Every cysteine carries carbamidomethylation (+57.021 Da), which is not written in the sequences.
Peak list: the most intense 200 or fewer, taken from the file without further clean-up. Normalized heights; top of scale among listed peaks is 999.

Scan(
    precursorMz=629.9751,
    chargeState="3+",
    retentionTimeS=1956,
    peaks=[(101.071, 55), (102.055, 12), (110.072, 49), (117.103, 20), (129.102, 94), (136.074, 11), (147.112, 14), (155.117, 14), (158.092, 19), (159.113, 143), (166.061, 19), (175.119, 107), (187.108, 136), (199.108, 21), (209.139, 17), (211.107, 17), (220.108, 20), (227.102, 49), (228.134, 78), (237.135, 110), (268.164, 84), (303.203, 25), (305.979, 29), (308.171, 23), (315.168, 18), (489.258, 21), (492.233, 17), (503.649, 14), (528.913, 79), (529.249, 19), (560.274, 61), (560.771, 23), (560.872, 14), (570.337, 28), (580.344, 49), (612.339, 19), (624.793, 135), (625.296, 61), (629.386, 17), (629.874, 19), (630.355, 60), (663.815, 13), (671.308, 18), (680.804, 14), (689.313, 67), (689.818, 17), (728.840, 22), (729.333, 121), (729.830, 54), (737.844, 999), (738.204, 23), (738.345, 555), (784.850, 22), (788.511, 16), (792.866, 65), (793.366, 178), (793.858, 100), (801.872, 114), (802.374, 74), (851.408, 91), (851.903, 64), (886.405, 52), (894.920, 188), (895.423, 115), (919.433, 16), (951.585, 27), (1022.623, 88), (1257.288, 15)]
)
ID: VSVQPEESYSHWQRR
Est. probability: 99%
Elemental formula: C82H122N26O26
Precursor error: +0.6 ppm
Order not shown by the fragments: S8-R14
Ion assignments: 101.07 is imm. Q, 102.06 is imm. E, 110.07 is imm. H, 136.07 is imm. Y, 158.09 is y1-NH3, 159.11 is a2, 175.12 is y1, 187.11 is b2, 199.11 is internal-PE-CO, 227.10 is internal-PE, 228.13 is internal-VQ, 268.16 is b3-H2O, 315.17 is internal-SVQ, 560.27 is y8(2+), 560.77 is y8(2+)+i, 624.79 is y9(2+), 625.30 is y9(2+)+i, 680.80 is y10-NH3(2+), 689.31 is y10(2+), 689.82 is y10(2+)+i, 728.84 is y11-H2O(2+), 729.33 is y11-NH3(2+), 729.83 is y11-NH3(2+)+i, 737.84 is y11(2+), 738.35 is y11(2+)+i, 792.87 is y12-H2O(2+), 793.37 is y12-NH3(2+), 801.87 is y12(2+), 802.37 is y12(2+)+i, 851.41 is y13(2+), 851.90 is y13(2+)+i, 886.41 is y14-NH3(2+), 894.92 is y14(2+), 895.42 is y14(2+)+i

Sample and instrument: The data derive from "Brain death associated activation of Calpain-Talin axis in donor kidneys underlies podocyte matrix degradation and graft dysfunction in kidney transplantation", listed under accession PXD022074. The sample material stems from Homo sapiens. Sample conditions: run type: fraction series; material: kidney cortex biopsy, pooled; fraction: gel slice 12. The protease here was trypsin. Data acquired on Q Exactive HF.